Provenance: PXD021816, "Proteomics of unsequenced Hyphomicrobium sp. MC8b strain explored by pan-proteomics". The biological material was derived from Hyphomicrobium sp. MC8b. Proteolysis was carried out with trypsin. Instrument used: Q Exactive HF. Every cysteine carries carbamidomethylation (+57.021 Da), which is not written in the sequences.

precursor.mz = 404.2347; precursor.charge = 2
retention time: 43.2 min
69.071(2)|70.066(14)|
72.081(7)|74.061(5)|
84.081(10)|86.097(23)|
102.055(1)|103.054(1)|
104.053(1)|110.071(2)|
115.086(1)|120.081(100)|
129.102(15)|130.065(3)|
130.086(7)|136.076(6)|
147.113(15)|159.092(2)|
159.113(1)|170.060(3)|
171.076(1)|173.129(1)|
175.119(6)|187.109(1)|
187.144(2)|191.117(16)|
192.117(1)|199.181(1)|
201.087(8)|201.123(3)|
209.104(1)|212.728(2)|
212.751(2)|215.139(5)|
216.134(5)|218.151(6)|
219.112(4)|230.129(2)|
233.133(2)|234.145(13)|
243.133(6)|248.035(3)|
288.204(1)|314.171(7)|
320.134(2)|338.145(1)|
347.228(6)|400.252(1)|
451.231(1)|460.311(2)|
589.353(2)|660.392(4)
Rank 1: FAELLSK
Confidence: secure
PTMs: none
Theoretical neutral mass: 806.4538 Da
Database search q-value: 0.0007
Source protein: diguanylate cyclase (SAMN04488557_3041, A0A1I7NRJ1)
Residues: 292-298
Marked peaks:
mz,ion
84.081,immonium K-NH3
86.097,immonium L/I
102.055,immonium E
120.081,immonium F
129.102,y1-H2O
130.086,y1-NH3
147.113,y1
173.129,int(LS-CO)
191.117,a2
201.087,int(AE)
201.123,int(LS)
215.139,int(EL-CO)
216.134,y2-H2O
219.112,b2
234.145,y2
243.133,int(EL)
314.171,int(AEL)
347.228,y3
460.311,y4
589.353,y5
660.392,y6